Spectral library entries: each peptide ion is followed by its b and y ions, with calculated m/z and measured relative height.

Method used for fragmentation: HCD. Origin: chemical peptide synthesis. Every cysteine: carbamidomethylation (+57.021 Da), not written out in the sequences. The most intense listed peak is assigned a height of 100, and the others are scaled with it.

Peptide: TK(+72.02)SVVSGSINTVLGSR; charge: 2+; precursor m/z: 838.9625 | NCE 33
[
peak 175.119 / 16 (y1)
peak 302.171 / 50 (b2)
peak 319.172 / 9 (y3)
peak 389.203 / 28 (b3)
peak 432.257 / 7 (y4)
peak 488.271 / 9 (b4)
peak 531.325 / 4 (y5)
peak 587.340 / 2 (b5)
peak 632.373 / 3 (y6)
peak 746.416 / 10 (y7)
peak 859.500 / 5 (y8)
peak 946.532 / 10 (y9)
peak 1003.553 / 40 (y10)
peak 1090.585 / 100 (y11)
peak 1189.654 / 71 (y12)
peak 1288.722 / 21 (y13)
peak 1358.753 / 6 (b13)
peak 1375.754 / 68 (y14)
]

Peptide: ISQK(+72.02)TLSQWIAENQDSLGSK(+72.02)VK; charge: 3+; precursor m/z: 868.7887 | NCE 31
[
peak 147.113 / 42 (y1)
peak 201.123 / 65 (b2)
peak 246.181 / 25 (y2)
peak 329.182 / 16 (b3)
peak 446.297 / 22 (y3)
peak 529.298 / 42 (b4)
peak 533.329 / 19 (y4)
peak 574.301 / 3 (y10^2)
peak 590.351 / 100 (y5)
peak 630.346 / 47 (b5)
peak 703.435 / 32 (y6)
peak 729.385 / 12 (b12^2)
peak 743.430 / 12 (b6)
peak 786.407 / 6 (b13^2)
peak 790.467 / 76 (y7)
peak 830.462 / 5 (b7)
peak 850.436 / 13 (b14^2)
peak 905.494 / 86 (y8)
peak 907.950 / 5 (b15^2)
peak 931.468 / 10 (y16^2)
peak 958.520 / 81 (b8)
peak 1033.552 / 8 (y9)
peak 1036.518 / 2 (b18^2)
peak 1038.534 / 22 (y18^2)
peak 1144.600 / 57 (b9)
peak 1147.595 / 38 (y10)
peak 1257.684 / 5 (b10)
peak 1276.638 / 12 (y11)
peak 1347.675 / 60 (y12)
]

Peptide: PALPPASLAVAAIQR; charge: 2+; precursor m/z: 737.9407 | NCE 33
[
peak 169.097 / 27 (b2)
peak 175.119 / 15 (y1)
peak 282.181 / 8 (b3)
peak 303.178 / 3 (y2)
peak 379.234 / 3 (b4)
peak 487.299 / 2 (y4)
peak 547.324 / 1 (b6)
peak 548.827 / 8 (y11^2)
peak 558.336 / 6 (y5)
peak 597.354 / 100 (y12^2)
peak 657.404 / 6 (y6)
peak 728.441 / 11 (y7)
peak 841.525 / 4 (y8)
peak 928.557 / 6 (y9)
peak 999.595 / 8 (y10)
peak 1096.647 / 34 (y11)
peak 1193.700 / 36 (y12)
peak 1306.784 / 1 (y13)
peak 1377.821 / 1 (y14)
]

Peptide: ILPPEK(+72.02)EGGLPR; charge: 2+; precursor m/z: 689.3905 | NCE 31
[
peak 175.119 / 9 (y1)
peak 227.175 / 6 (b2)
peak 272.172 / 2 (y2)
peak 385.256 / 1 (y3)
peak 479.254 / 3 (y8^2)
peak 499.299 / 2 (y5)
peak 527.780 / 15 (y9^2)
peak 550.324 / 1 (b5)
peak 576.306 / 100 (y10^2)
peak 628.341 / 2 (y6)
peak 632.848 / 1 (y11^2)
peak 828.457 / 2 (y7)
peak 957.500 / 2 (y8)
peak 1054.553 / 6 (y9)
peak 1151.605 / 12 (y10)
peak 1203.662 / 1 (b11)
]

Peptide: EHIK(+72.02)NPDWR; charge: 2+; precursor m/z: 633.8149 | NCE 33
[
peak 175.119 / 25 (y1)
peak 267.109 / 57 (b2)
peak 361.198 / 100 (y2)
peak 380.193 / 23 (b3)
peak 476.225 / 2 (y3)
peak 569.294 / 7 (y8^2)
peak 573.278 / 21 (y4)
peak 580.309 / 6 (b4)
peak 687.321 / 24 (y5)
peak 694.352 / 5 (b5)
peak 887.437 / 48 (y6)
peak 906.432 / 4 (b7)
peak 1000.521 / 50 (y7)
peak 1092.511 / 1 (b8)
]

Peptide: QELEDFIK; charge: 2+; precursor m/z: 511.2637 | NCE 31
[
peak 147.113 / 100 (y1)
peak 258.108 / 13 (b2)
peak 260.197 / 28 (y2)
peak 326.171 / 9 (y5^2)
peak 371.193 / 5 (b3)
peak 382.713 / 7 (y6^2)
peak 407.265 / 20 (y3)
peak 500.235 / 3 (b4)
peak 522.292 / 42 (y4)
peak 615.262 / 5 (b5)
peak 651.335 / 49 (y5)
peak 762.330 / 1 (b6)
peak 764.419 / 37 (y6)
peak 893.461 / 3 (y7)
]